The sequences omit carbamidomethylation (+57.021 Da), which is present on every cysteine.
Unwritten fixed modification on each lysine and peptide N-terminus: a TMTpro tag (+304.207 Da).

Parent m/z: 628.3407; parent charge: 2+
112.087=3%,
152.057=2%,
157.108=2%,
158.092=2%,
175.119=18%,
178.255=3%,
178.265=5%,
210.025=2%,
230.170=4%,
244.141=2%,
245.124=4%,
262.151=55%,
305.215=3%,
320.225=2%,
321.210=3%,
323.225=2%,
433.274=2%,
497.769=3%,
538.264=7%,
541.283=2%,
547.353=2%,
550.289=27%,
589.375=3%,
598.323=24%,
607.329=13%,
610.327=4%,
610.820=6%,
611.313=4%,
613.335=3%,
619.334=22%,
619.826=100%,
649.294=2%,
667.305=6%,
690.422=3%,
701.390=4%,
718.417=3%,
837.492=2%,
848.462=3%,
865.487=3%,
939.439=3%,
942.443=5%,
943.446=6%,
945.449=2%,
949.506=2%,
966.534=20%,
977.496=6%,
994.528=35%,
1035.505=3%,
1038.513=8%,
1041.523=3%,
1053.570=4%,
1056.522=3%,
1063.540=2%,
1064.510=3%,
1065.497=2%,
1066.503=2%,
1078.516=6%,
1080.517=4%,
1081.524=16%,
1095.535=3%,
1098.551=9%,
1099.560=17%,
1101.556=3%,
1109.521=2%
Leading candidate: QREFESR (prob. 99%)
Mods: only the fixed ones | Mass error: +2.2 ppm | Cleavages seen: 6 of 6 | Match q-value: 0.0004 | From protein: Prelamin-A/C (Lmna, P48678) | Observed mass: 1254.667 Da
Explained peaks: 175.119 (y1 +R), 262.151 (y2 +S), 538.264 (y4 +FE), 667.305 (y5 +E), 433.274 (b1 +Q), 589.375 (b2 +R), 718.417 (b3 +E), 865.487 (b4 +F), 994.528 (b5 +E), 497.769 (b5++), 541.283 (b6++ +S), 157.108 (y1-H2O), 158.092 (y1-NH3), 244.141 (y2-H2O), 245.124 (y2-NH3), 649.294 (y5-H2O), 701.390 (b3-NH3), 848.462 (b4-NH3), 977.496 (b5-NH3), 690.422 (a3), 837.492 (a4), 966.534 (a5), 619.334 (precursor-H2O++), 619.826 (precursor-NH3++), 112.087 (imm R-NH3), 305.215 (whole tag)

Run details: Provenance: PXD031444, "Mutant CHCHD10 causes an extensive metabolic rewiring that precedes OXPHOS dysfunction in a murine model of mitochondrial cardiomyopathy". Sample: Mus musculus. Conditions of this sample: material: heart. The peptides come from proteins digested with trypsin. Instrument: Orbitrap Fusion Lumos; fragmentation: HCD.